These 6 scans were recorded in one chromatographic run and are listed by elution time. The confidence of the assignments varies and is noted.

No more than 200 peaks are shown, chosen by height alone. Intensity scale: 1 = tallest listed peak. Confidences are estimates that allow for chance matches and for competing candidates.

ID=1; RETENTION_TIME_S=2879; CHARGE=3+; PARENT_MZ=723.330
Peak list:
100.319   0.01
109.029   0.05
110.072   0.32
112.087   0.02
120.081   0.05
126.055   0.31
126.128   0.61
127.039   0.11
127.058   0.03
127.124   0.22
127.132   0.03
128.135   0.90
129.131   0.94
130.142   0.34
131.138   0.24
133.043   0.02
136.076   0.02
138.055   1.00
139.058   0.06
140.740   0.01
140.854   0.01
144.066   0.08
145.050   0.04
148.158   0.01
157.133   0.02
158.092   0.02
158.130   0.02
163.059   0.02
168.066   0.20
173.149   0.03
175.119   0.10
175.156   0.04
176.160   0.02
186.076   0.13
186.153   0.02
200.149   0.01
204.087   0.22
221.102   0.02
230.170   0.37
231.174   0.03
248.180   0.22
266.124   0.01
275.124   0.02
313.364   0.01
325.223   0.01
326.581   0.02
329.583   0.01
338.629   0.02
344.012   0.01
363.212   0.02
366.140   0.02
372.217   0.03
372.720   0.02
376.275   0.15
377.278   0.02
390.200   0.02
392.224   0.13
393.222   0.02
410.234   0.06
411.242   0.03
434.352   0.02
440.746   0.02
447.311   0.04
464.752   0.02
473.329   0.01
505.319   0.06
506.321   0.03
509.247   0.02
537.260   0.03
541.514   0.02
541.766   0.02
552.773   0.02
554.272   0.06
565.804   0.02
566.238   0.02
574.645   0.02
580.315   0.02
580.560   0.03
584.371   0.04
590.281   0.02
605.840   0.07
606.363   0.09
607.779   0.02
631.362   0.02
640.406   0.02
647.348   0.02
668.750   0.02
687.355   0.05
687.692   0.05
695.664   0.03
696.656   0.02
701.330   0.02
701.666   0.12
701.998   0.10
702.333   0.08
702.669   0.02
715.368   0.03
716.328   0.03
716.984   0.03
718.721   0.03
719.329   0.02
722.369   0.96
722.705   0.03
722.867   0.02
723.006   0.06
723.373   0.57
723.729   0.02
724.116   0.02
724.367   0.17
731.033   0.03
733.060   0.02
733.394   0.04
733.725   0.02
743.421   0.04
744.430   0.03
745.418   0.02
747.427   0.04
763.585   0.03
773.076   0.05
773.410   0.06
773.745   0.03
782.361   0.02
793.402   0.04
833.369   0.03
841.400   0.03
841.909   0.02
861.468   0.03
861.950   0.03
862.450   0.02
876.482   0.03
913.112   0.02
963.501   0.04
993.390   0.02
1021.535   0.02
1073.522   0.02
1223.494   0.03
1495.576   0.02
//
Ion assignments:
ion	m/z
y1	376.275
y2	505.319
y3	606.363
y4	743.421
y4²⁺	372.217
y5²⁺	440.746
b1	390.200
b3	590.281
b4	719.329
b5	833.369
b6	993.390
y4-H2O²⁺	363.212
y9-NH3²⁺	716.328
b8-CH4SO	1223.494
precursor-CH4SO³⁺	701.666
precursor-H2O³⁺	716.984
imm(H)	110.072
imm(F)	120.081
imm(C(cam))	133.043
cleaved tag	230.170
reporter	126.128
reporter	127.124
reporter	127.132
reporter	128.135
reporter	129.131
reporter	130.142
reporter	131.138
cleaved tag M+1	231.174
y4²⁺ M+1	372.720
y1 M+1	377.278
y2 M+1	506.321
precursor-CH4SO³⁺ M+1	701.998
precursor-CH4SO³⁺ M+2	702.333
precursor-CH4SO³⁺ M+3	702.669
y4 M+1	744.430
Best hit: [TMT6plex]-C[Carbamidomethyl]AEENC[Carbamidomethyl]FM[Oxidation]HHTEK[TMT6plex] with an M+1 precursor (highly likely)

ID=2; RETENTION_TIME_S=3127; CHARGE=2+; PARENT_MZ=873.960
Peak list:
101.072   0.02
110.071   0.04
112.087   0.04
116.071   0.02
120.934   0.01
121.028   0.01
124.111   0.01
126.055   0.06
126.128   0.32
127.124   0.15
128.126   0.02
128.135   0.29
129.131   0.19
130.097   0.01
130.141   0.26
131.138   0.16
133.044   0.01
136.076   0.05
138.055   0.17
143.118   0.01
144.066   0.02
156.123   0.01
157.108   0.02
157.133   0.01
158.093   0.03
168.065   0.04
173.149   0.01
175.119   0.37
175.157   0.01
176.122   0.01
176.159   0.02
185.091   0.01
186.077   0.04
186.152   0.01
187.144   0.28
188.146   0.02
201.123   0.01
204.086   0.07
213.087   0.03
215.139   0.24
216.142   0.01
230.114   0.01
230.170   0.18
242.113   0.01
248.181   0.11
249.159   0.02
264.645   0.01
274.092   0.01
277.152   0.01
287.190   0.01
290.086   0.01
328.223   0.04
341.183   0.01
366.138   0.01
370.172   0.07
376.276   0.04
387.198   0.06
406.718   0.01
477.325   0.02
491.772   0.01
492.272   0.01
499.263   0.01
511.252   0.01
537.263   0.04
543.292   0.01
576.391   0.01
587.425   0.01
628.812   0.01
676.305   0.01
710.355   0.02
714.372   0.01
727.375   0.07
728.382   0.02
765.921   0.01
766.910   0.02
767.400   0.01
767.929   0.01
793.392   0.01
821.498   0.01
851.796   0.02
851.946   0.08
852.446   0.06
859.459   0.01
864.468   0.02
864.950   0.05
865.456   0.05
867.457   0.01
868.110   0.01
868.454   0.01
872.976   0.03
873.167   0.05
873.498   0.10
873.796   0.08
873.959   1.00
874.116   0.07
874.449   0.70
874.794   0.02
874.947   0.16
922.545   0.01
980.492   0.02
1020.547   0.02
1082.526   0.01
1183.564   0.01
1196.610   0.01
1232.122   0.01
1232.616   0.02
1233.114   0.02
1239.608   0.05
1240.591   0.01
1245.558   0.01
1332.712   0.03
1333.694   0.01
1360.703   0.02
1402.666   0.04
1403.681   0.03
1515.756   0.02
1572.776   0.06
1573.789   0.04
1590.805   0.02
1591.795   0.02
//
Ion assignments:
ion	m/z
y1	175.119
y3	387.198
y5	543.292
y7	727.375
y9²⁺	499.263
y12²⁺	628.812
y13²⁺	710.355
b2	215.139
b3	328.223
b9	1020.547
b13	1360.703
b15	1572.776
y1-H2O	157.108
y1-NH3	158.093
y3-NH3	370.172
y9-NH3	980.492
y12-NH3	1239.608
y13-NH3	1402.666
y14-NH3	1515.756
a2	187.144
precursor-H2O²⁺	864.950
precursor²⁺	873.959
int. PS	185.091
int. PD	213.087
int. PSG	242.113
int. PSGV	341.183
imm(R-NH3)	112.087
imm(Y)	136.076
reporter	126.128
reporter	127.124
reporter	128.126
reporter	128.135
reporter	129.131
reporter	130.141
reporter	131.138
y1 M+1	176.122
a2 M+1	188.146
b2 M+1	216.142
y7 M+1	728.382
precursor-H2O²⁺ M+1	865.456
y13-NH3 M+1	1403.681
b15 M+1	1573.789
Best hit: TIIYGTTNRPSGVPDR (almost certain)

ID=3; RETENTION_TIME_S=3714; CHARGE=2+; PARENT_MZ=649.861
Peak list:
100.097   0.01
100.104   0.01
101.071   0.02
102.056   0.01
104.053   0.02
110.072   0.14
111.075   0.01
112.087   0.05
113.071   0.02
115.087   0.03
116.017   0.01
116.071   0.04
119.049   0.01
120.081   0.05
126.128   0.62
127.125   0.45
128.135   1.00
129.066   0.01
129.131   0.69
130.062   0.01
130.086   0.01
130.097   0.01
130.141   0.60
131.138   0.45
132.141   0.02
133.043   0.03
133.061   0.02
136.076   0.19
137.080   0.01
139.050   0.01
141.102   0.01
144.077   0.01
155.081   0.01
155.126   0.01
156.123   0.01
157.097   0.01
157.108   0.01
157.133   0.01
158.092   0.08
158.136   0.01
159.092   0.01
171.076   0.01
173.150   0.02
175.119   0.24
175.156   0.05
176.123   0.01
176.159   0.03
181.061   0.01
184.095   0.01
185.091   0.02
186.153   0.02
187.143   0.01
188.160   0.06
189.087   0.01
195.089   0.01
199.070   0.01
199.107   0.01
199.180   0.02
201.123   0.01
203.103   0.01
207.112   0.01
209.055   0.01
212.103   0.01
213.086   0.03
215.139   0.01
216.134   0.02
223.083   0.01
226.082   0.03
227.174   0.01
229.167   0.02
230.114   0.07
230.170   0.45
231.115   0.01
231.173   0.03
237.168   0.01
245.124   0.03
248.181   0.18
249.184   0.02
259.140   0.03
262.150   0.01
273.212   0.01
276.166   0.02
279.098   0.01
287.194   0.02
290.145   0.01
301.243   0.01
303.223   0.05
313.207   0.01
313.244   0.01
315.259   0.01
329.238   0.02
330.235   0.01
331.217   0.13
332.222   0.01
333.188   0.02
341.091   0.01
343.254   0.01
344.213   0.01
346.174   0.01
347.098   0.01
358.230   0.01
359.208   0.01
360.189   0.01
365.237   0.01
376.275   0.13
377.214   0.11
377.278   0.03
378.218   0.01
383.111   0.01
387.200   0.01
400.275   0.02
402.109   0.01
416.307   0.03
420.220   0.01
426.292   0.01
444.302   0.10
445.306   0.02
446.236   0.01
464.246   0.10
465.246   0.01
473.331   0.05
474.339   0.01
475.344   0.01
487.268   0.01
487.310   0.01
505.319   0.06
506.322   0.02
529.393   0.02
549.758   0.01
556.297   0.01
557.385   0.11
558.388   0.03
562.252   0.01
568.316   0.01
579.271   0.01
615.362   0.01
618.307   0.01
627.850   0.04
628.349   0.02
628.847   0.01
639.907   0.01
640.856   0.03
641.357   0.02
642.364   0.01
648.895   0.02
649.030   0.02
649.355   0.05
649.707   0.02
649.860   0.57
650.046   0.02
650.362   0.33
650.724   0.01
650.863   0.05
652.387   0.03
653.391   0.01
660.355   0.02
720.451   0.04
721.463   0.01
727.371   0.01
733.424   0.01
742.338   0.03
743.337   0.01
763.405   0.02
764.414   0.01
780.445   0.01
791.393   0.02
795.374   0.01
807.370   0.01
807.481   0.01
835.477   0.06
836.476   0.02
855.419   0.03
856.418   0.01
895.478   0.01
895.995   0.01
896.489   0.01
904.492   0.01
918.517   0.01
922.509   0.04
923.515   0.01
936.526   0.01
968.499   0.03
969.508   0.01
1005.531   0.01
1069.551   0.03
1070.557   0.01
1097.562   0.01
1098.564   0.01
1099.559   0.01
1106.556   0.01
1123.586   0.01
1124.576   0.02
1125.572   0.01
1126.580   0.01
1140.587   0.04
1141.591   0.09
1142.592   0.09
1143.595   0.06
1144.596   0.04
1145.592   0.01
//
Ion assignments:
ion	m/z
y1	175.119
y2	276.166
y3	377.214
y5	579.271
y6	742.338
y7	855.419
y8	968.499
b1	331.217
b2	444.302
b3	557.385
b4	720.451
b5	807.481
b6	922.509
y1-H2O	157.108
y1-NH3	158.092
y2-NH3	259.140
y3-H2O	359.208
y3-NH3	360.189
y5-NH3	562.252
b2-H2O	426.292
b6-H2O	904.492
a1	303.223
a2	416.307
a3	529.393
precursor-H2O²⁺	640.856
precursor²⁺	649.860
imm(R-NH3)	112.087
imm(Y)	136.076
cleaved tag	230.170
reporter	126.128
reporter	127.125
reporter	128.135
reporter	129.131
reporter	130.141
reporter	131.138
reporter M+1	132.141
imm(Y) M+1	137.080
y1 M+1	176.123
cleaved tag M+1	231.173
b1 M+1	332.222
y3 M+1	378.218
b2 M+1	445.306
b3 M+1	558.388
precursor-H2O²⁺ M+1	641.357
precursor²⁺ M+1	650.362
precursor²⁺ M+2	650.863
y6 M+1	743.337
y7 M+1	856.418
b6 M+1	923.515
y8 M+1	969.508
Best hit: [TMT6plex]-TLIYSDTTR (more likely than not)

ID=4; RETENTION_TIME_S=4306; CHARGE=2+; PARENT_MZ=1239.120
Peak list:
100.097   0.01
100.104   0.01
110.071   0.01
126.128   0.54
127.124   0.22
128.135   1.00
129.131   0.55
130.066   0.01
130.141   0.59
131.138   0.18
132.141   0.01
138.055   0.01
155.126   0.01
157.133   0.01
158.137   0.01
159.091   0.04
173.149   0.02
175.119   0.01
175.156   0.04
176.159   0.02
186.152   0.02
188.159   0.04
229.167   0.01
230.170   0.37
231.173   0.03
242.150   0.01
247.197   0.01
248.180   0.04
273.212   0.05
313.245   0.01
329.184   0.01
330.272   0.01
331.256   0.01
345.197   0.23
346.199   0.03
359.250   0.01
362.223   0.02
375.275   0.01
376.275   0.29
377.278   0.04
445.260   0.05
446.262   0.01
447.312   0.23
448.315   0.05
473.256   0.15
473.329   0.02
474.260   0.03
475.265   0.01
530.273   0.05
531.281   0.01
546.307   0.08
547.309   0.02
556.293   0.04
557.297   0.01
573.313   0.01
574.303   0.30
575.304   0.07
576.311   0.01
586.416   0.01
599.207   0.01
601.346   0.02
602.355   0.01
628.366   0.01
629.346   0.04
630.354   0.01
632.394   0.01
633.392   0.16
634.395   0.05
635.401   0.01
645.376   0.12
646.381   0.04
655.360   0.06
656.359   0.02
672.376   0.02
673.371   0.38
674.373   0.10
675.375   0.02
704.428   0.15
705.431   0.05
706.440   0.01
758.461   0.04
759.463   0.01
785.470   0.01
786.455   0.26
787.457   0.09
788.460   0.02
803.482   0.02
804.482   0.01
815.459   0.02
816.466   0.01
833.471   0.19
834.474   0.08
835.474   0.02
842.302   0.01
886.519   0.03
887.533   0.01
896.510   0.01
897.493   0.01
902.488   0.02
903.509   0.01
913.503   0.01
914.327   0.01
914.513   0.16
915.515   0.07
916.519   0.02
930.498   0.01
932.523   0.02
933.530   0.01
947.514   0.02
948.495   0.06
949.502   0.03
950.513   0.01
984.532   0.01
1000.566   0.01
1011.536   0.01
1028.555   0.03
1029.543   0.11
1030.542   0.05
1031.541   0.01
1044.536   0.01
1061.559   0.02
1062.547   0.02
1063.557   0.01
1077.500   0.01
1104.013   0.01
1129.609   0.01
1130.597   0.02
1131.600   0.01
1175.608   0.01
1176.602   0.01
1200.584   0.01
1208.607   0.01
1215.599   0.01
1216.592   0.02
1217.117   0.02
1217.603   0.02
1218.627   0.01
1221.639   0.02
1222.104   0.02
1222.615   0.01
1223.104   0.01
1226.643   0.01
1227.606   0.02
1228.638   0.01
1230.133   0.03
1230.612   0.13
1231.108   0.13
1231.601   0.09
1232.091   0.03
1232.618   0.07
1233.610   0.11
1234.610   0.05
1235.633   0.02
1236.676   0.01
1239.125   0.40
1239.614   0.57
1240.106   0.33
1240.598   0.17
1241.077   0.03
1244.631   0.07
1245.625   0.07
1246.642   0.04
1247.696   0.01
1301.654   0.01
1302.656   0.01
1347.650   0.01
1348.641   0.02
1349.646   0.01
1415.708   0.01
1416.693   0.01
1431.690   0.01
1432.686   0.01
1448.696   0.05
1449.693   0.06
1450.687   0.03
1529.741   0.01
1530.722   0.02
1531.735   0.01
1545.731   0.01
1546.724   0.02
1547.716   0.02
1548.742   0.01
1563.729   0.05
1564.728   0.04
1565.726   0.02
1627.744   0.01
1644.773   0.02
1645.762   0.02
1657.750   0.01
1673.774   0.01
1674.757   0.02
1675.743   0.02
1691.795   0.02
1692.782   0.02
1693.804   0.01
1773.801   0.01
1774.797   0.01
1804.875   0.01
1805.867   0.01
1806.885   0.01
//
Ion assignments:
ion	m/z
y1	376.275
y2	447.312
y3	633.392
y4	704.428
y5	833.471
y6	948.495
y7	1062.547
y8	1176.602
y9	1233.610
y10	1348.641
y11	1449.693
y12	1563.729
y13	1691.795
y14	1804.875
b1	345.197
b2	473.256
b3	574.303
b4	673.371
b5	786.455
b6	914.513
b7	1028.555
b8	1129.609
b9	1244.631
b10	1301.654
b11	1415.708
b12	1529.741
b13	1644.773
b14	1773.801
y1-NH3	359.250
y5-H2O	815.459
y6-H2O	930.498
y7-H2O	1044.536
y9-H2O	1215.599
y9-NH3	1216.592
y11-H2O	1431.690
y12-H2O	1545.731
y13-H2O	1673.774
y13-NH3	1674.757
b3-H2O	556.293
b4-H2O	655.360
b6-H2O	896.510
b6-NH3	897.493
b7-NH3	1011.536
b9-NH3	1227.606
b13-NH3	1627.744
a2	445.260
a3	546.307
a4	645.376
a5	758.461
a6	886.519
a7	1000.566
precursor-NH3²⁺	1230.612
precursor²⁺	1239.125
int. IQ	242.150
int. QTV	329.184
imm(W)	159.091
cleaved tag	230.170
reporter	126.128
reporter	127.124
reporter	128.135
reporter	129.131
reporter	130.141
reporter	131.138
reporter M+1	132.141
cleaved tag M+1	231.173
b1 M+1	346.199
y1 M+1	377.278
a2 M+1	446.262
y2 M+1	448.315
b2 M+1	474.260
b2 M+2	475.265
a3 M+1	547.309
b3-H2O M+1	557.297
b3 M+1	575.304
b3 M+2	576.311
y3 M+1	634.395
y3 M+2	635.401
a4 M+1	646.381
b4-H2O M+1	656.359
b4 M+1	674.373
b4 M+2	675.375
y4 M+1	705.431
y4 M+2	706.440
a5 M+1	759.463
b5 M+1	787.457
b5 M+2	788.460
y5-H2O M+1	816.466
y5 M+1	834.474
y5 M+2	835.474
b6 M+1	915.515
b6 M+2	916.519
y6 M+1	949.502
y6 M+2	950.513
y7 M+1	1063.557
y9-NH3 M+1	1217.603
precursor-NH3²⁺ M+1	1231.108
precursor-NH3²⁺ M+2	1231.601
y9 M+1	1234.610
b9 M+1	1245.625
b10 M+1	1302.656
y10 M+1	1349.646
y11-H2O M+1	1432.686
y11 M+1	1450.687
y12 M+1	1564.728
y12 M+2	1565.726
b14 M+1	1774.797
y14 M+1	1805.867
y14 M+2	1806.885
Best hit: [TMT6plex]-DQTVIQNTDGNNN[Deamidated]EAWAK[TMT6plex] (more likely than not) / [TMT6plex]-DQTVIQNTDGNN[Deamidated]NEAWAK[TMT6plex] (less likely) / [TMT6plex]-DQTVIQNTDGN[Deamidated]NNEAWAK[TMT6plex] (less likely)
The peaks do not settle the modification site.

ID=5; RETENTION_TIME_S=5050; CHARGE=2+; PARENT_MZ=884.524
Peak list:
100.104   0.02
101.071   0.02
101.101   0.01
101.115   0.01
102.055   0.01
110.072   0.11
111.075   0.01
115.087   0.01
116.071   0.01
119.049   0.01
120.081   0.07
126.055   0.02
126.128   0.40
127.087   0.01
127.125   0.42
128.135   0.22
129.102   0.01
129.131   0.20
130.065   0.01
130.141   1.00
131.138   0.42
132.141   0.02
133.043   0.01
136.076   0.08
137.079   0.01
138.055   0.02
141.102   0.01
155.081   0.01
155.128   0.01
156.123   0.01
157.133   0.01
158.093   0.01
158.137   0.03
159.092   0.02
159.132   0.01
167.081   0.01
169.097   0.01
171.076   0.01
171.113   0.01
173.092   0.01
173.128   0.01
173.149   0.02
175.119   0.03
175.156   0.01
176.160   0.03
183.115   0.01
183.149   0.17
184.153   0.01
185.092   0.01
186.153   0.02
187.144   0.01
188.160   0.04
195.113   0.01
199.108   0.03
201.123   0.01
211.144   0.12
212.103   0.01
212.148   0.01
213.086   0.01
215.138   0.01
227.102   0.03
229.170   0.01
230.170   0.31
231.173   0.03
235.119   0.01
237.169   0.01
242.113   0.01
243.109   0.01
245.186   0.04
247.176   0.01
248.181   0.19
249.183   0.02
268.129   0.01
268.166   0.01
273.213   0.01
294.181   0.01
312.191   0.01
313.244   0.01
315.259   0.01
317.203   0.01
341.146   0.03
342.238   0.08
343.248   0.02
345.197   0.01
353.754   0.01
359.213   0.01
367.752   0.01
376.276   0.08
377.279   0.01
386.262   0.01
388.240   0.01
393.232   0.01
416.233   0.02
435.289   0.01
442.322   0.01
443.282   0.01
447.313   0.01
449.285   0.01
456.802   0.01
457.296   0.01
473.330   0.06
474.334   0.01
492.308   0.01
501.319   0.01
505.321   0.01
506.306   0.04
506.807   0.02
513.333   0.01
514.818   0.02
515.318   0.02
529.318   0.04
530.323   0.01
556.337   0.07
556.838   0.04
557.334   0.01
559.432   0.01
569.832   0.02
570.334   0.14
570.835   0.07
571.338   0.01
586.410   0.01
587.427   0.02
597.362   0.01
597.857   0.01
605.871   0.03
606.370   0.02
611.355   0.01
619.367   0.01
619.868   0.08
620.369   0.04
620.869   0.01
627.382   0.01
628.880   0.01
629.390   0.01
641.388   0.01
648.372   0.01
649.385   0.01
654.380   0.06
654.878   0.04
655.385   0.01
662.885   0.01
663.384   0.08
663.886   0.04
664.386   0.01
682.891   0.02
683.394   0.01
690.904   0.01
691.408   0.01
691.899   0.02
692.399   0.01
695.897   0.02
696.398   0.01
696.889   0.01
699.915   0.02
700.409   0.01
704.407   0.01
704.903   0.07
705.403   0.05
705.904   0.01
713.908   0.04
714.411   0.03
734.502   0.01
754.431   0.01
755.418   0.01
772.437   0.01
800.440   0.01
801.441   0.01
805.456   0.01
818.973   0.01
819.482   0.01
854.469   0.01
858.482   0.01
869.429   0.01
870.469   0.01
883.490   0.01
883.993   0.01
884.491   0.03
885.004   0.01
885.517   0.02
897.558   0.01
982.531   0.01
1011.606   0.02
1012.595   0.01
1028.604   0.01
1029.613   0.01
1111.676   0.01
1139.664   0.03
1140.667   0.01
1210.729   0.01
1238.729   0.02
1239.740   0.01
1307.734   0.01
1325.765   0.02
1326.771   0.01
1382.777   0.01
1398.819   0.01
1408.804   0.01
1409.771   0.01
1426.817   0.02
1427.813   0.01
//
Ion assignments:
ion	m/z
y2	245.186
y3	342.238
y4	443.282
y6	629.390
b1	587.427
b2	734.502
b3	897.558
b4	1011.606
b5	1139.664
b5²⁺	570.334
b6	1238.729
b6²⁺	619.868
b7	1325.765
b7²⁺	663.384
b8	1426.817
b8²⁺	713.908
b10²⁺	818.973
y8-NH3	854.469
b6-NH3²⁺	611.355
b7-H2O²⁺	654.380
b8-H2O	1408.804
b8-NH3	1409.771
b8-H2O²⁺	704.903
a1	559.432
a6	1210.729
a8	1398.819
int. TPL-H2O	294.181
int. TPL	312.191
imm(Q)	101.071
imm(F)	120.081
imm(Y)	136.076
cleaved tag	230.170
reporter	126.128
reporter	127.125
reporter	128.135
reporter	129.131
reporter	130.141
reporter	131.138
reporter M+1	132.141
imm(Y) M+1	137.079
cleaved tag M+1	231.173
b5²⁺ M+1	570.835
b5²⁺ M+2	571.338
b6²⁺ M+1	620.369
b6²⁺ M+2	620.869
b7-H2O²⁺ M+1	654.878
b7-H2O²⁺ M+2	655.385
b7²⁺ M+1	663.886
b7²⁺ M+2	664.386
b8-H2O²⁺ M+1	705.403
b8-H2O²⁺ M+2	705.904
b8²⁺ M+1	714.411
b10²⁺ M+1	819.482
b5 M+1	1140.667
b6 M+1	1239.740
b7 M+1	1326.771
b8 M+1	1427.813
Best hit: [TMT6plex]-K[TMT6plex]FYNQVSTPLL (almost certain)

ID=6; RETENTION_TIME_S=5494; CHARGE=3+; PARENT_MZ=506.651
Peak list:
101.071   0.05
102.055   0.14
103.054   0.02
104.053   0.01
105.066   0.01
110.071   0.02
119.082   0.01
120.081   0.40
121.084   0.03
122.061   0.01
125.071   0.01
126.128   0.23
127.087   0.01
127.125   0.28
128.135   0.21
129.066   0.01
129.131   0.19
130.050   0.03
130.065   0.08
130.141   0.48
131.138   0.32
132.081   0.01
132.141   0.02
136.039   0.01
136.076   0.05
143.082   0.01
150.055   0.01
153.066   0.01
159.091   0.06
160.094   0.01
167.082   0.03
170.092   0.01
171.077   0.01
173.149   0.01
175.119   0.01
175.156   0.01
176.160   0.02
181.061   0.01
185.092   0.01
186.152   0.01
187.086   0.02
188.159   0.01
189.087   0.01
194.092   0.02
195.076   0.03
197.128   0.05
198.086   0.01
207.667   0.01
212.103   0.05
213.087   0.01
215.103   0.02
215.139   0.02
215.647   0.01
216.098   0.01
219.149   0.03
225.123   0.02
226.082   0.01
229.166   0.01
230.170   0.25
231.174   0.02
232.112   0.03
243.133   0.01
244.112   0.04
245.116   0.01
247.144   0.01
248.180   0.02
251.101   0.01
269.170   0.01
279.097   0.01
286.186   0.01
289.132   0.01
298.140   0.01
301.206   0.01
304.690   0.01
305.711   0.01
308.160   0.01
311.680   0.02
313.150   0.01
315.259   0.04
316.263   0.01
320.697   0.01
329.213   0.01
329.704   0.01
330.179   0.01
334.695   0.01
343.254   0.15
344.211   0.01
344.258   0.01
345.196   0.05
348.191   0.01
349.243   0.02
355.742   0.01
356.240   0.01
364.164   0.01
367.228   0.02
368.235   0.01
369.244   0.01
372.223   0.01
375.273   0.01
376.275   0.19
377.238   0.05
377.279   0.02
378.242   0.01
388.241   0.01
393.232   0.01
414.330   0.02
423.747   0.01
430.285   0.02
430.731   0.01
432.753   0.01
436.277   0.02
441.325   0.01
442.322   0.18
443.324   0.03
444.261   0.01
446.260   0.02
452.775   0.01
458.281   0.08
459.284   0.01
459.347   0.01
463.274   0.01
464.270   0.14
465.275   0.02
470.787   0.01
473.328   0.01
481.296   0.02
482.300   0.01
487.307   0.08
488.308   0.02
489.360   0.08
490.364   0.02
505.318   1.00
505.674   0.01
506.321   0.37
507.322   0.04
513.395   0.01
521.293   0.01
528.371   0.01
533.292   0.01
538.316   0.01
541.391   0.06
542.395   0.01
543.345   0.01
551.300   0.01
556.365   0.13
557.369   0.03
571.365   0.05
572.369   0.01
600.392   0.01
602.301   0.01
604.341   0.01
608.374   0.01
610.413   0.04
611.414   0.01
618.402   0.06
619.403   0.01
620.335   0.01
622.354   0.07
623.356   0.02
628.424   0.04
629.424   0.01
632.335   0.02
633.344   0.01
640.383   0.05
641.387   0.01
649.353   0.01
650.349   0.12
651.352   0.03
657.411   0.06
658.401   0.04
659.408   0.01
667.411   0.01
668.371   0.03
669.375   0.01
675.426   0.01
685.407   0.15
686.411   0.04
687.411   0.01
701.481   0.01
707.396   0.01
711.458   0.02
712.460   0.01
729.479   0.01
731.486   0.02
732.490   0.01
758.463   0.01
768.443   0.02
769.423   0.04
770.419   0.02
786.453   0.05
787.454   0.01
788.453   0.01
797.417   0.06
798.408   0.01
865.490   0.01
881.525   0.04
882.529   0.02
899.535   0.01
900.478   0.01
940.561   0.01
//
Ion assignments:
ion	m/z
y1	376.275
y2	489.360
y3	618.402
y4	731.486
b1	345.196
b2	458.281
b3	571.365
b4	658.401
b5	786.453
b6	899.535
y3-H2O	600.392
b4-H2O	640.383
b5-H2O	768.443
b5-NH3	769.423
b6-H2O	881.525
a2	430.285
a5	758.463
imm(Q)	101.071
imm(E)	102.055
cleaved tag	230.170
reporter	126.128
reporter	127.125
reporter	128.135
reporter	129.131
reporter	130.141
reporter	131.138
reporter M+1	132.141
cleaved tag M+1	231.174
y1 M+1	377.279
b2 M+1	459.284
y2 M+1	490.364
b3 M+1	572.369
y3 M+1	619.403
b4-H2O M+1	641.387
b4 M+1	659.408
y4 M+1	732.490
b5 M+1	787.454
b5 M+2	788.453
b6-H2O M+1	882.529
Best hit: [TMT6plex]-DILSQLEIK[TMT6plex] with an M+1 precursor (almost certain)

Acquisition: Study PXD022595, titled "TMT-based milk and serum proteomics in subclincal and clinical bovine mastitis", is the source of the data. The sample comes from Bos taurus. Experimental condition: material: serum. The digesting enzyme was trypsin. What were the spectra measured on? Q Exactive.